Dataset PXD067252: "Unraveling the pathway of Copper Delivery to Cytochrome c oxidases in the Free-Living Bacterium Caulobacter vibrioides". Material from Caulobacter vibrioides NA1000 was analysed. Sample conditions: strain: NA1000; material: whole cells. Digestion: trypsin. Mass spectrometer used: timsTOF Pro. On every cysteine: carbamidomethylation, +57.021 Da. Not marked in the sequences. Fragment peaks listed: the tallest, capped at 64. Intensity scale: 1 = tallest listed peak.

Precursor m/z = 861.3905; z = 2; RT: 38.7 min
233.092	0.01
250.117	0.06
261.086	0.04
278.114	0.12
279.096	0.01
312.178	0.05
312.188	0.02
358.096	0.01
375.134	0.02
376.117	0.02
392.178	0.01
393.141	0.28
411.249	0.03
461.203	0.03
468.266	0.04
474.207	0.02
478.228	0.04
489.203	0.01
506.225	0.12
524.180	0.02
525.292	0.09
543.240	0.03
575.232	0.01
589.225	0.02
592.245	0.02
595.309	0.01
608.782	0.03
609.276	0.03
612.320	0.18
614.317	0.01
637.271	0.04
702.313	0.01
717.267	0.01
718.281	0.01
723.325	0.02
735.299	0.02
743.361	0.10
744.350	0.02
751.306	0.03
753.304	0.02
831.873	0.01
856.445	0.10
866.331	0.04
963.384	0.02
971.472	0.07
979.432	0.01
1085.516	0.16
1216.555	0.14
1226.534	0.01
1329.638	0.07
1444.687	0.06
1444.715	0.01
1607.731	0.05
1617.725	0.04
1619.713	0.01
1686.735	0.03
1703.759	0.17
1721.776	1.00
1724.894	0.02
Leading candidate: NYDIMNDLMSGGVHR [almost certain, 99%]
Mass error: +0.2 ppm; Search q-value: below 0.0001; Source protein: Ubiquinone/menaquinone biosynthesis C-methyltransferase UbiE (ubiE, B8GVY5); Residues: 32-46; Observed mass: 1720.766 Da
Interpreted peaks: y2 (312.178) | y3 (411.249) | y4 (468.266) | y5 (525.292) | y6 (612.320) | y7 (743.361) | y8 (856.445) | y9 (971.472) | y10 (1085.516) | y11 (1216.555) | y11++ (608.782) | y12 (1329.638) | y14 (1607.731) | b2 (278.114) | b3 (393.141) | b4 (506.225) | b5 (637.271) | b6 (751.306) | b7 (866.331) | b2-NH3 (261.086) | b3-H2O (375.134) | b3-NH3 (376.117) | b4-NH3 (489.203) | a2 (250.117) | a4 (478.228) | prec (1721.776) | int. YD (279.096)